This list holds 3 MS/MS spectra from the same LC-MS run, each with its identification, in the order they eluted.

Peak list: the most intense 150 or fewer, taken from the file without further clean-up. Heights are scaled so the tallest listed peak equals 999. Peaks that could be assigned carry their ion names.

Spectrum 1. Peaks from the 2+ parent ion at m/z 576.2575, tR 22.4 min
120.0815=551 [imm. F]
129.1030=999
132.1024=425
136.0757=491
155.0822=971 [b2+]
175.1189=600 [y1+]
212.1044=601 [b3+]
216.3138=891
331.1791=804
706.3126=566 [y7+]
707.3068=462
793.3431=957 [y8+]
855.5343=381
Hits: {"GPGFSGSGSQDR": 0.90}
Modifications: none

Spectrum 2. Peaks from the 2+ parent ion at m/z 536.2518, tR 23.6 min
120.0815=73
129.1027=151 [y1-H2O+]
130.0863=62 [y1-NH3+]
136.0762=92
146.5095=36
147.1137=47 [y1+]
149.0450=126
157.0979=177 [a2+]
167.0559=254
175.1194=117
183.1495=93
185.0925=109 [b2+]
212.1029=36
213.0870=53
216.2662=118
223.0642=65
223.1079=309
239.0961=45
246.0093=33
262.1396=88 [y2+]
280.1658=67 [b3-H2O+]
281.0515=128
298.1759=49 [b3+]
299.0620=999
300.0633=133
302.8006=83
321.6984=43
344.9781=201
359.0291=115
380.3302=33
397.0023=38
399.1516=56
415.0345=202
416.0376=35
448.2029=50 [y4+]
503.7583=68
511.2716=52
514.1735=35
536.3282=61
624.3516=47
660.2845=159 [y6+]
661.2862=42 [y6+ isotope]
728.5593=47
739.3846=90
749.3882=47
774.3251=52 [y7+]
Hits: {"SPLNPDADDK": 0.99}
Modifications: none

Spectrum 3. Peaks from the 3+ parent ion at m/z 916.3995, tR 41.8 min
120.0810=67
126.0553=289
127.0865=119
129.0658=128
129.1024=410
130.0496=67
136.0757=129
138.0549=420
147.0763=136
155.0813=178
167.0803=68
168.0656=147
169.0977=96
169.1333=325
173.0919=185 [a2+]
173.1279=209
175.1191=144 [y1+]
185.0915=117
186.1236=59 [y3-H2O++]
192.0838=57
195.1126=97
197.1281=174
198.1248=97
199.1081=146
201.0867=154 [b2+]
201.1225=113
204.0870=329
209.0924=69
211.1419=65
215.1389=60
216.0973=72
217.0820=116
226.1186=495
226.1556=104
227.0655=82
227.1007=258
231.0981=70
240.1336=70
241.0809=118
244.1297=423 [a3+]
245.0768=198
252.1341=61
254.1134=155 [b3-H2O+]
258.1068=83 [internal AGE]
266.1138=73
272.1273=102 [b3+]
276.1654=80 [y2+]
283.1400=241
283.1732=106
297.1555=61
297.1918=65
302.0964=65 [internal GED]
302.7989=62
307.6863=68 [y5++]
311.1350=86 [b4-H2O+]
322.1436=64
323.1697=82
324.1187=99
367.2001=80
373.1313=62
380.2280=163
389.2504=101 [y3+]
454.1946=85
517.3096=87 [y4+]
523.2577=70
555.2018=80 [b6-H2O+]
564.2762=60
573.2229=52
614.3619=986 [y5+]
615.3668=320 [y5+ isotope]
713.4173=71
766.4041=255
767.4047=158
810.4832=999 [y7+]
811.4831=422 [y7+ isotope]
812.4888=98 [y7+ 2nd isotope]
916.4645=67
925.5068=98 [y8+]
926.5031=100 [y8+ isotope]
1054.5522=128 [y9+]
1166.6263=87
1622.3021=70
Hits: {"EAAGEDVKM[Oxidation]EDEDEEEDPVPQLTR": 0.99}
Modifications: oxidation on M9
From protein: Cell division control protein 48 (ALT_3391, A0AAN4PKG6)

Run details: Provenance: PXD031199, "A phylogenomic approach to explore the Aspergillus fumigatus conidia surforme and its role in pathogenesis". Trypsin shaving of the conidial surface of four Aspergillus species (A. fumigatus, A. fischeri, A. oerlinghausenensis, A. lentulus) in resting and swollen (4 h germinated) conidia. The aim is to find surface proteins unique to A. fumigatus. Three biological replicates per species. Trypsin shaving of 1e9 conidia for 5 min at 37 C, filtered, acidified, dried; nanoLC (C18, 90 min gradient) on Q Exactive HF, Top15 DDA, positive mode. The sample: material: conidial surface peptides (trypsin shaving); medium: potato dextrose agar. Protein cleavage by trypsin. What were the spectra measured on? Q Exactive HF.